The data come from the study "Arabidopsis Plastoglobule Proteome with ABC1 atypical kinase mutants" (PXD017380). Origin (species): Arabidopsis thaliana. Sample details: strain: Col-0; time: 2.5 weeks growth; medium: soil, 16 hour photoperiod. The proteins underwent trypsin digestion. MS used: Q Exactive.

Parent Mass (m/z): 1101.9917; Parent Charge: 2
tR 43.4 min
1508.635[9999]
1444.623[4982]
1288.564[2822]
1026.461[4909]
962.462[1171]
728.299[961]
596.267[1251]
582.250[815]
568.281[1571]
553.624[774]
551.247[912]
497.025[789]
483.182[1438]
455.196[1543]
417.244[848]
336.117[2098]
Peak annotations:
- y4, 417.244
- y9, 1026.461
- y11, 1288.564
- y13, 1508.635
- b3, 336.117
- b4, 483.182
- b5, 596.267
ID: GDYFLVGYDFPSYM[Oxidation]DAQAK
ID confidence: 90%
PTMs: oxidation on M14; Molecular formula: C102H139N21O32S; Calculated mass: 2201.9616 Da; Explained intensity: 63%; Bond coverage: 7 of 18